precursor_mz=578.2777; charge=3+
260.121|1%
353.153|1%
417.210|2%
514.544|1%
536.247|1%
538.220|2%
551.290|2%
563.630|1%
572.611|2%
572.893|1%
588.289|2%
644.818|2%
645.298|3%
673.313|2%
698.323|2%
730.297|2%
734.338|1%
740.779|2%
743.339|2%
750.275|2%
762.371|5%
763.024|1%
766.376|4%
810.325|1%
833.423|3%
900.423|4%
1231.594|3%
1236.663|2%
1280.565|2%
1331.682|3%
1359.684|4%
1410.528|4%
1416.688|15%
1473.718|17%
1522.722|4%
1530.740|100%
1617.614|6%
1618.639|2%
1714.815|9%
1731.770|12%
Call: KGPGPGGPGGAGGARGGAGGGPS (90%)
PTMs: none; Formula: C70H113N27O25; Monoisotopic mass: 1731.8401 Da; Precursor error: -16.6 ppm; Intensity explained: 70%; Backbone bonds with an ion: 9 of 22; Protein match: Neurogranin (Nrgn, Q04940); Organism: Rattus norvegicus; Residues the ladder does not order: K1-G7, P8-G10, G12-G16, P22-S23
Fragment annotation:
260.121: y3
900.423: y12
551.290: b7
762.371: b10
833.423: b11
417.210: b11++
1231.594: b16
644.818: b17++
1359.684: b18
1416.688: b19
1473.718: b20
1530.740: b21
698.323: y9-NH3
1331.682: a18
572.611: p-NH3+++

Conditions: The sample is from Rattus norvegicus. Note that the peptides were measured with no protease digestion. Instrument = timsTOF Pro 2.